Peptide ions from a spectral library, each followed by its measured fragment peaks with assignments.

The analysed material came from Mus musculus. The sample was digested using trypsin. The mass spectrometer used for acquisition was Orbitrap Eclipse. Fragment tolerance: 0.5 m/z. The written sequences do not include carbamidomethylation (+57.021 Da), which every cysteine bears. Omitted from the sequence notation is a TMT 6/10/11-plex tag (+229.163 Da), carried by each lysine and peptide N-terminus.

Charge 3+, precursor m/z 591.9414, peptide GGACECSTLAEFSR
201.0	6	?
202.2	10	?
203.1	2	?
207.2	2	?
215.2	4	?
216.9	6	?
218.2	2	?
219.2	3	?
220.2	2	?
224.2	4	?
225.5	3	?
226.2	2	?
227.0	3	?
228.2	2	?
229.2	4	?
230.2	32	?
231.3	6	?
232.1	2	?
234.1	7	?
235.1	13	?
236.3	2	?
237.1	9	?
238.1	8	?
242.4	4	?
243.9	3	?
245.1	15	y2-NH3+
246.2	1	?
247.2	3	?
248.2	6	?
249.2	2	?
262.1	13	y2+
288.3	14	?
299.9	10	?
301.2	16	?
306.1	11	?
352.6	21	?
355.5	17	?
364.2	23	?
365.2	42	?
373.2	17	?
387.3	18	a3+
409.3	29	y3+
415.3	94	b3+
416.2	14	b3+ isotope
432.2	22	?
433.2	12	?
464.3	25	?
484.3	32	?
486.2	11	?
528.3	16	?
538.3	38	y4+
547.2	33	?
573.3	26	?
575.2	72	b4+
609.4	100	y5+
610.4	44	y5+ isotope
616.3	34	?
644.3	34	?
645.4	12	?
676.3	20	a5+
704.3	63	b5+
705.2	27	b5+ isotope
722.4	34	y6+
727.4	37	?
728.4	18	?
744.3	20	y13++
745.4	79	?
746.4	24	?
773.3	7	?
810.5	13	?
814.5	20	?
823.5	33	y7+
831.4	16	?
832.5	19	?
833.5	10	?
864.3	15	b6+
874.5	12	?
910.5	29	y8+
918.7	16	?
928.5	16	?
945.5	19	?
946.4	42	?
947.4	14	?
951.3	11	b7+
961.5	8	?
1016.4	3	?
1025.5	5	?
1028.5	6	?
1034.4	21	b8-H2O+
1035.5	9	b8-H2O+ isotope
1052.4	8	b8+
1053.4	7	b8+ isotope
1070.4	10	y9+
1071.5	3	y9+ isotope
1090.3	2	?
1095.6	2	?
1101.6	2	?
1199.6	2	y10+
1200.7	2	y10+ isotope
1230.3	1	?
Assignment confidence: confident, 99%

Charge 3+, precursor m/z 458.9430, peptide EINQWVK
204.0	1	?
207.1	3	?
213.6	8	?
219.2	1	?
221.2	1	?
222.8	6	?
225.0	1	?
226.1	3	?
229.2	2	?
230.2	40	?
231.1	4	?
238.2	1	?
241.1	3	?
242.0	1	?
243.2	1	?
248.2	4	?
269.1	3	?
270.2	3	?
293.7	6	?
331.3	12	a1+ or y3++
358.3	7	?
359.2	43	b1+
360.2	8	b1+ isotope
361.3	9	?
365.2	20	?
376.3	100	y1+
377.2	14	y1+ isotope
411.1	15	?
419.9	41	?
450.9	15	b5++
472.3	33	b2+
475.3	87	y2+
476.3	14	y2+ isotope
507.4	17	?
508.3	50	?
509.3	15	?
558.3	5	a3+
572.7	6	?
573.5	8	?
586.3	47	b3+
587.3	6	b3+ isotope
603.4	18	?
609.2	24	?
610.7	56	?
661.4	17	y3+
662.5	5	y3+ isotope
686.4	21	a4+
687.5	4	?
697.5	7	?
712.5	8	?
713.4	4	?
714.6	59	?
746.4	2	?
771.3	3	?
772.5	3	y4-NH3+
855.3	4	?
856.4	3	?
859.5	2	?
860.5	2	?
872.5	2	?
883.4	2	?
900.5	5	b5+
901.5	2	b5+ isotope
990.5	2	?
1013.5	1	?
1065.5	4	?
1066.5	2	?
1067.5	2	?
Assignment confidence: confident, 99%